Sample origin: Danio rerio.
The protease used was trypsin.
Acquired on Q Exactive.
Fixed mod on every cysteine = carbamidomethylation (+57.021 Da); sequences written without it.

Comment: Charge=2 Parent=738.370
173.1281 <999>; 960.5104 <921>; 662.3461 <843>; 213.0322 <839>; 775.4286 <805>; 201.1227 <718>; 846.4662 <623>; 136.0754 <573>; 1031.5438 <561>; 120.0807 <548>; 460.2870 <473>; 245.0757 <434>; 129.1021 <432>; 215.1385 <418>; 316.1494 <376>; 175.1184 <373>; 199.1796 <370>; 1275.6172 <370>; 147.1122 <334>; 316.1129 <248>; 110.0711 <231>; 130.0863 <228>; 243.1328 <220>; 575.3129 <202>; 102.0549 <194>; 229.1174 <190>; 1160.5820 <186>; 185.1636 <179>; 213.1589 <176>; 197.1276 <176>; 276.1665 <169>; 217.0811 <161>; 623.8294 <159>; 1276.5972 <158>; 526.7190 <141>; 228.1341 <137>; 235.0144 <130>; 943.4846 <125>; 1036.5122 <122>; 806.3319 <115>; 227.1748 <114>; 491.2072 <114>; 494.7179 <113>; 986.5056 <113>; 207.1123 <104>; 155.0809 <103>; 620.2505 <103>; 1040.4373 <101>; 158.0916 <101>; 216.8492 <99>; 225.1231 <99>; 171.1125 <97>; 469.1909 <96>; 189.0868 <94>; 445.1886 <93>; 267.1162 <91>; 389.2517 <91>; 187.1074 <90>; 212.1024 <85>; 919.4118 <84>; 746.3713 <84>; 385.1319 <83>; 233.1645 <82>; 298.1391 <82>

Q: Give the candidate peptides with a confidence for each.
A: SLDEANALSDAITR
Est. probability: 0.99

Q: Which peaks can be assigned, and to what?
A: 173.1281: a2, 960.5104: y9, 662.3461: y6, 775.4286: y7, 201.1227: b2, 846.4662: y8, 1031.5438: y10, 460.2870: y4, 245.0757: int(DE), 215.1385: int(IT), 316.1494: b3, 175.1184: y1, 1275.6172: y12, 316.1129: int(DEA), 575.3129: y5, 102.0549: Imm-E, 229.1174: int(LD), 1160.5820: y11, 197.1276: int(IT-H2O), 276.1665: y2, 217.0811: int(DE-CO), 943.4846: y9-NH3, 158.0916: y1-NH3, 445.1886: b4, 389.2517: y3, 298.1391: b3-H2O

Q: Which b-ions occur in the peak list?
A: b2, b3 and b4.

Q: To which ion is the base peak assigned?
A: The peak at m/z 173.1281 belongs to a2, i.e. the first 2 residues (SL), charge 1+, minus CO.